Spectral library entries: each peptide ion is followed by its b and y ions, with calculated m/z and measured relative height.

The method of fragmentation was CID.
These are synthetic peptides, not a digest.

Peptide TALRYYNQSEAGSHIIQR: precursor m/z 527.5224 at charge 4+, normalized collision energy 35
MZ=152.092, int=1, annotation=y2²⁺;
MZ=173.092, int=156, annotation=b2;
MZ=175.119, int=17, annotation=y1;
MZ=221.642, int=5, annotation=b4²⁺;
MZ=251.817, int=8, annotation=y6³⁺;
MZ=265.176, int=8, annotation=y4²⁺;
MZ=286.176, int=37, annotation=b3;
MZ=303.174, int=29, annotation=b5²⁺;
MZ=303.178, int=29, annotation=y2;
MZ=333.706, int=29, annotation=y5²⁺;
MZ=337.517, int=14, annotation=y9³⁺;
MZ=366.528, int=50, annotation=y10³⁺;
MZ=377.222, int=36, annotation=y6²⁺;
MZ=384.706, int=101, annotation=b6²⁺;
MZ=405.733, int=153, annotation=y7²⁺;
MZ=409.214, int=105, annotation=y11³⁺;
MZ=416.262, int=80, annotation=y3;
MZ=441.251, int=872, annotation=y8²⁺;
MZ=441.727, int=872, annotation=b7²⁺;
MZ=442.277, int=192, annotation=b4;
MZ=447.229, int=125, annotation=y12³⁺;
MZ=501.583, int=51, annotation=y13³⁺;
MZ=529.346, int=6, annotation=y4;
MZ=549.272, int=999, annotation=b9²⁺;
MZ=549.289, int=999, annotation=y10²⁺;
MZ=555.938, int=41, annotation=y14³⁺;
MZ=564.609, int=13, annotation=b15³⁺;
MZ=602.304, int=128, annotation=b16³⁺;
MZ=605.341, int=266, annotation=b5;
MZ=607.971, int=253, annotation=y15³⁺;
MZ=613.318, int=194, annotation=y11²⁺;
MZ=613.794, int=392, annotation=b10²⁺;
MZ=644.990, int=17, annotation=b17³⁺;
MZ=649.312, int=84, annotation=b11²⁺;
MZ=666.405, int=74, annotation=y5;
MZ=669.345, int=254, annotation=y17³⁺;
MZ=670.339, int=424, annotation=y12²⁺;
MZ=677.823, int=33, annotation=b12²⁺;
MZ=721.339, int=31, annotation=b13²⁺;
MZ=753.437, int=18, annotation=y6;
MZ=768.404, int=91, annotation=b6;
MZ=789.868, int=28, annotation=b14²⁺;
MZ=810.458, int=22, annotation=y7;
MZ=833.403, int=15, annotation=y14²⁺;
MZ=846.410, int=12, annotation=b15²⁺;
MZ=881.495, int=16, annotation=y8;
MZ=882.447, int=102, annotation=b7;
MZ=902.952, int=2, annotation=b16²⁺;
MZ=911.453, int=1, annotation=y15²⁺;
MZ=1003.514, int=1, annotation=y17²⁺;
MZ=1010.505, int=23, annotation=b8;
MZ=1010.538, int=23, annotation=y9;
MZ=1097.537, int=6, annotation=b9;
MZ=1097.570, int=6, annotation=y10;
MZ=1226.580, int=1, annotation=b10;
MZ=1354.639, int=1, annotation=b12

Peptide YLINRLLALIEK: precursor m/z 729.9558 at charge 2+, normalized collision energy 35
MZ=276.155, int=186, annotation=y2;
MZ=277.155, int=56, annotation=b2;
MZ=387.237, int=5, annotation=b6²⁺;
MZ=389.239, int=236, annotation=y3;
MZ=390.239, int=44, annotation=b3;
MZ=400.268, int=6, annotation=y7²⁺;
MZ=443.779, int=12, annotation=b7²⁺;
MZ=478.319, int=7, annotation=y8²⁺;
MZ=479.298, int=109, annotation=b8²⁺;
MZ=502.324, int=225, annotation=y4;
MZ=504.282, int=9, annotation=b4;
MZ=535.840, int=116, annotation=b9²⁺;
MZ=573.361, int=328, annotation=y5;
MZ=591.882, int=143, annotation=y10²⁺;
MZ=592.382, int=143, annotation=b10²⁺;
MZ=648.424, int=53, annotation=y11²⁺;
MZ=656.903, int=21, annotation=b11²⁺;
MZ=660.383, int=114, annotation=b5;
MZ=686.445, int=94, annotation=y6;
MZ=773.467, int=98, annotation=b6;
MZ=799.529, int=70, annotation=y7;
MZ=886.551, int=450, annotation=b7;
MZ=955.630, int=33, annotation=y8;
MZ=957.588, int=577, annotation=b8;
MZ=1069.673, int=83, annotation=y9;
MZ=1070.672, int=999, annotation=b9;
MZ=1182.757, int=60, annotation=y10;
MZ=1183.756, int=986, annotation=b10;
MZ=1295.841, int=9, annotation=y11;
MZ=1312.799, int=511, annotation=b11

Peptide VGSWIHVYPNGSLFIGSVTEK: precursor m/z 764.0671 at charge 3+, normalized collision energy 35
MZ=244.129, int=3, annotation=b3;
MZ=276.155, int=13, annotation=y2;
MZ=282.155, int=2, annotation=y5²⁺;
MZ=367.208, int=5, annotation=y7²⁺;
MZ=377.203, int=75, annotation=y3;
MZ=390.214, int=3, annotation=b7²⁺;
MZ=430.208, int=4, annotation=b4;
MZ=440.742, int=53, annotation=y8²⁺;
MZ=476.271, int=44, annotation=y4;
MZ=497.284, int=32, annotation=y9²⁺;
MZ=520.272, int=10, annotation=b9²⁺;
MZ=540.800, int=3, annotation=y10²⁺;
MZ=543.293, int=9, annotation=b5;
MZ=563.304, int=211, annotation=y5;
MZ=569.311, int=13, annotation=y11²⁺;
MZ=577.293, int=33, annotation=b10²⁺;
MZ=605.804, int=60, annotation=b11²⁺;
MZ=620.325, int=999, annotation=y6;
MZ=626.333, int=23, annotation=y12²⁺;
MZ=649.320, int=180, annotation=b12²⁺;
MZ=674.859, int=388, annotation=y13²⁺;
MZ=680.352, int=47, annotation=b6;
MZ=705.862, int=574, annotation=b13²⁺;
MZ=733.409, int=581, annotation=y7;
MZ=756.391, int=52, annotation=y14²⁺;
MZ=779.396, int=519, annotation=b14²⁺;
MZ=779.420, int=519, annotation=b7;
MZ=805.925, int=5, annotation=y15²⁺;
MZ=880.477, int=801, annotation=y8;
MZ=930.996, int=14, annotation=y17²⁺;
MZ=942.483, int=241, annotation=b8;
MZ=993.562, int=88, annotation=y9;
MZ=1024.036, int=22, annotation=y18²⁺;
MZ=1039.536, int=14, annotation=b9;
MZ=1080.594, int=30, annotation=y10;
MZ=1096.063, int=9, annotation=y20²⁺;
MZ=1137.615, int=24, annotation=y11;
MZ=1153.579, int=20, annotation=b10;
MZ=1210.600, int=13, annotation=b11;
MZ=1251.658, int=10, annotation=y12;
MZ=1297.632, int=32, annotation=b12;
MZ=1348.711, int=9, annotation=y13;
MZ=1410.716, int=35, annotation=b13;
MZ=1511.774, int=1, annotation=y14;
MZ=1557.785, int=4, annotation=b14;
MZ=1913.991, int=1, annotation=b18

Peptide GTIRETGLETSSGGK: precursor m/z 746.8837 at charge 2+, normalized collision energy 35
MZ=261.156, int=199, annotation=y3;
MZ=272.160, int=21, annotation=b3;
MZ=333.159, int=19, annotation=y7²⁺;
MZ=348.188, int=267, annotation=y4;
MZ=358.190, int=7, annotation=b7²⁺;
MZ=389.701, int=12, annotation=y8²⁺;
MZ=414.732, int=13, annotation=b8²⁺;
MZ=418.211, int=15, annotation=y9²⁺;
MZ=428.262, int=111, annotation=b4;
MZ=435.220, int=279, annotation=y5;
MZ=479.254, int=27, annotation=b9²⁺;
MZ=529.777, int=77, annotation=b10²⁺;
MZ=533.257, int=24, annotation=y11²⁺;
MZ=536.267, int=666, annotation=y6;
MZ=557.304, int=155, annotation=b5;
MZ=573.293, int=39, annotation=b11²⁺;
MZ=611.307, int=67, annotation=y12²⁺;
MZ=645.320, int=32, annotation=b13²⁺;
MZ=658.352, int=146, annotation=b6;
MZ=665.310, int=344, annotation=y7;
MZ=667.849, int=97, annotation=y13²⁺;
MZ=673.831, int=72, annotation=b14²⁺;
MZ=715.373, int=328, annotation=b7;
MZ=718.373, int=86, annotation=y14²⁺;
MZ=778.394, int=99, annotation=y8;
MZ=828.457, int=447, annotation=b8;
MZ=835.416, int=265, annotation=y9;
MZ=936.463, int=268, annotation=y10;
MZ=957.500, int=999, annotation=b9;
MZ=1058.548, int=306, annotation=b10;
MZ=1065.506, int=205, annotation=y11;
MZ=1145.580, int=247, annotation=b11;
MZ=1221.607, int=41, annotation=y12;
MZ=1232.612, int=230, annotation=b12;
MZ=1289.633, int=235, annotation=b13;
MZ=1334.691, int=9, annotation=y13;
MZ=1346.655, int=300, annotation=b14

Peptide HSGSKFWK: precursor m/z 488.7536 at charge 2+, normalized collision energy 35
MZ=147.113, int=29, annotation=y1;
MZ=185.079, int=12, annotation=b4²⁺;
MZ=225.098, int=77, annotation=b2;
MZ=249.127, int=7, annotation=b5²⁺;
MZ=282.120, int=14, annotation=b3;
MZ=322.661, int=6, annotation=b6²⁺;
MZ=333.192, int=31, annotation=y2;
MZ=348.197, int=4, annotation=y5²⁺;
MZ=369.152, int=6, annotation=b4;
MZ=415.701, int=96, annotation=b7²⁺;
MZ=420.224, int=44, annotation=y7²⁺;
MZ=480.261, int=999, annotation=y3;
MZ=497.247, int=27, annotation=b5;
MZ=608.355, int=16, annotation=y4;
MZ=644.315, int=21, annotation=b6;
MZ=695.388, int=10, annotation=y5;
MZ=752.409, int=133, annotation=y6;
MZ=830.394, int=115, annotation=b7;
MZ=839.441, int=123, annotation=y7

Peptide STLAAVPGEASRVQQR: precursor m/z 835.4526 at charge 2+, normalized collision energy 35
MZ=302.171, int=17, annotation=b3;
MZ=303.178, int=20, annotation=y2;
MZ=373.208, int=41, annotation=b4;
MZ=431.236, int=38, annotation=y3;
MZ=444.245, int=166, annotation=b5;
MZ=487.262, int=24, annotation=y8²⁺;
MZ=530.305, int=102, annotation=y4;
MZ=543.314, int=50, annotation=b6;
MZ=564.299, int=342, annotation=y10²⁺;
MZ=613.834, int=55, annotation=y11²⁺;
MZ=620.338, int=14, annotation=b13²⁺;
MZ=640.366, int=22, annotation=b7;
MZ=649.352, int=202, annotation=y12²⁺;
MZ=684.367, int=19, annotation=b14²⁺;
MZ=684.871, int=127, annotation=y13²⁺;
MZ=686.406, int=28, annotation=y5;
MZ=697.388, int=24, annotation=b8;
MZ=741.413, int=147, annotation=y14²⁺;
MZ=748.397, int=29, annotation=b15²⁺;
MZ=773.438, int=58, annotation=y6;
MZ=791.937, int=59, annotation=y15²⁺;
MZ=826.430, int=999, annotation=b9;
MZ=844.475, int=166, annotation=y7;
MZ=897.468, int=6, annotation=b10;
MZ=973.517, int=23, annotation=y8;
MZ=984.500, int=5, annotation=b11;
MZ=1030.539, int=19, annotation=y9;
MZ=1127.592, int=554, annotation=y10;
MZ=1140.601, int=61, annotation=b12;
MZ=1226.660, int=36, annotation=y11;
MZ=1239.669, int=34, annotation=b13;
MZ=1297.697, int=39, annotation=y12;
MZ=1367.728, int=55, annotation=b14;
MZ=1368.734, int=34, annotation=y13;
MZ=1481.818, int=2, annotation=y14;
MZ=1495.786, int=212, annotation=b15

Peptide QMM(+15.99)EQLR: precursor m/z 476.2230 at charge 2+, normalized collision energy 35
MZ=175.119, int=742, annotation=y1;
MZ=260.106, int=95, annotation=b2;
MZ=273.156, int=4, annotation=y4²⁺;
MZ=288.203, int=933, annotation=y2;
MZ=346.673, int=737, annotation=y5²⁺;
MZ=407.142, int=62, annotation=b3;
MZ=412.194, int=140, annotation=y6²⁺;
MZ=416.262, int=628, annotation=y3;
MZ=536.184, int=82, annotation=b4;
MZ=545.304, int=999, annotation=y4;
MZ=664.243, int=37, annotation=b5;
MZ=692.340, int=460, annotation=y5;
MZ=777.327, int=74, annotation=b6;
MZ=823.380, int=46, annotation=y6